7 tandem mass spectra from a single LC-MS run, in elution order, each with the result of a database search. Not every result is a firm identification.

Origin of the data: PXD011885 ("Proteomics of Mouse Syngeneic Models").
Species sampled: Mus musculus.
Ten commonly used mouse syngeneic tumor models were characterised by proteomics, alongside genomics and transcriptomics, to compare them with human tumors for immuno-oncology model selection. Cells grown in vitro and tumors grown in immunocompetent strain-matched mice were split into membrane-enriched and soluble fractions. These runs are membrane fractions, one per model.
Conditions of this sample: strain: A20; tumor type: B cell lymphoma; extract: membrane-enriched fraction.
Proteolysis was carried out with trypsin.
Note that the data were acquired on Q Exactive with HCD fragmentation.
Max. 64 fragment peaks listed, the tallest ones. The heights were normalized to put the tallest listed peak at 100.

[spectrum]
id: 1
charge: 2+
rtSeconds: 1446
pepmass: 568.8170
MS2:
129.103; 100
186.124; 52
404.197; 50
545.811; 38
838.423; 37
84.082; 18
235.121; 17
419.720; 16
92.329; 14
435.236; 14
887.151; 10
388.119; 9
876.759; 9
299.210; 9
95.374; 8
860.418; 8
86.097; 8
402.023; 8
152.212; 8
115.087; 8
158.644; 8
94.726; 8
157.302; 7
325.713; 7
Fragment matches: none made
Matches: unassigned
Precursor neutral mass: 1135.619 Da

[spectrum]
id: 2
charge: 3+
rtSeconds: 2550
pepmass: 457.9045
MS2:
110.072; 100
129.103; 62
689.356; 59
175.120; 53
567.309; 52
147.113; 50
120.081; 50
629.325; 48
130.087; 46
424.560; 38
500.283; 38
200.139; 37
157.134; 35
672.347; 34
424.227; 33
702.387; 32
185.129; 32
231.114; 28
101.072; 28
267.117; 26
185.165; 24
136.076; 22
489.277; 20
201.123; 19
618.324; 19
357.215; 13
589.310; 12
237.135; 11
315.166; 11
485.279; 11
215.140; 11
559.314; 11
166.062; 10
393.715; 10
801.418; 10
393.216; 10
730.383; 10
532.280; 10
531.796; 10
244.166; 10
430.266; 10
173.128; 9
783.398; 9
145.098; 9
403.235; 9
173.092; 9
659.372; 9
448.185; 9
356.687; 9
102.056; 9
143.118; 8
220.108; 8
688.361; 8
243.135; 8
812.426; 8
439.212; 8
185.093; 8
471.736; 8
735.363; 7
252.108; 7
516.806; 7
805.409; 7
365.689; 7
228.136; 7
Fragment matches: none made
Matches: no confident match
Precursor neutral mass: 1370.692 Da

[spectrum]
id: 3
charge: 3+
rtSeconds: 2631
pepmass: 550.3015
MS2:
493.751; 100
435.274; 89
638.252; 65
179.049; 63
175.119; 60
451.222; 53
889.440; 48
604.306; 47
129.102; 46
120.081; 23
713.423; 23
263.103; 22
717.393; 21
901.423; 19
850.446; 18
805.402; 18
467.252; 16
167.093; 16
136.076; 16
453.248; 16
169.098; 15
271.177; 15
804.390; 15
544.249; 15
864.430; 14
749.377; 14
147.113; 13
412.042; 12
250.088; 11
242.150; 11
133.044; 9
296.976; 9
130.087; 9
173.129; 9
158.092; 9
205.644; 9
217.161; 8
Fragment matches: none made
Matches: no reliable match
Precursor neutral mass: 1647.883 Da

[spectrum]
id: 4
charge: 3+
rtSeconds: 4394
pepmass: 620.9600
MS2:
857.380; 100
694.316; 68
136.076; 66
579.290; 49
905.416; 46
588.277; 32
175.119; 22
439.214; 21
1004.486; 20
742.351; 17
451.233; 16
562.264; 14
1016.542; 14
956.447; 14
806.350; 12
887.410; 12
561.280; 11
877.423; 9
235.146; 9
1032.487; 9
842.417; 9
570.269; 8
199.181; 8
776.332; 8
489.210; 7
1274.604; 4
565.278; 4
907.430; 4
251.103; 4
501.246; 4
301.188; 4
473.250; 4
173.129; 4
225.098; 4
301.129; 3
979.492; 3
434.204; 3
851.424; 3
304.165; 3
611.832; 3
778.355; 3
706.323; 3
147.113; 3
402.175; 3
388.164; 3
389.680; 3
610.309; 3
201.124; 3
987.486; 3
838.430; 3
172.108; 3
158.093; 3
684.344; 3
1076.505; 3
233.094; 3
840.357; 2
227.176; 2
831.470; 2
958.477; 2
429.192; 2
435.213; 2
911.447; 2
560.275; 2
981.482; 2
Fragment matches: none made
Matches: unidentified
Precursor neutral mass: 1859.858 Da

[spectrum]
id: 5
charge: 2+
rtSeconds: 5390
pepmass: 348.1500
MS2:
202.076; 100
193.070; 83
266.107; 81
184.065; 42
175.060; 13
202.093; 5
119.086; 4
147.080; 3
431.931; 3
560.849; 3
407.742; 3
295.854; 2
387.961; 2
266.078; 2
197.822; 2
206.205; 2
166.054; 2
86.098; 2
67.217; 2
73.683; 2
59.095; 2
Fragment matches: none made
Matches: no peptide assigned
Precursor neutral mass: 694.285 Da

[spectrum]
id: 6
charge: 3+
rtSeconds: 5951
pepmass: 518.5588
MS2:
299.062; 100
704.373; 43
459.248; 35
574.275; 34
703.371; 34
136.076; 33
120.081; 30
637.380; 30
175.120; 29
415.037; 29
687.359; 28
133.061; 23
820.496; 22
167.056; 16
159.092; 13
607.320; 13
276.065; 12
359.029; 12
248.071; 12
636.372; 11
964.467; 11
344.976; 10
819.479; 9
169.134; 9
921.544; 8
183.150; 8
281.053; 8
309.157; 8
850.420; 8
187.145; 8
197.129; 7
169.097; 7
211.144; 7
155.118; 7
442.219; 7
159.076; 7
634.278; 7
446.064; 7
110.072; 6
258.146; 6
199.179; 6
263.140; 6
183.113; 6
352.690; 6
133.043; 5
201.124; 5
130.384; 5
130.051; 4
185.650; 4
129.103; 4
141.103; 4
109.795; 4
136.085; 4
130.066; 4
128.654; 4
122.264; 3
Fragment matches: none made
Matches: no peptide assigned
Precursor neutral mass: 1552.655 Da

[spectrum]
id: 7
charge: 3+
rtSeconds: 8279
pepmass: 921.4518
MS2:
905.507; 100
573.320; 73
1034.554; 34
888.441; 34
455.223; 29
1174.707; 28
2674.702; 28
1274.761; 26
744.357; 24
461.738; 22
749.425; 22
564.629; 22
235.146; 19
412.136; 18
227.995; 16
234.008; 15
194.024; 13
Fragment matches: none made
Matches: no reliable match
Precursor neutral mass: 2761.334 Da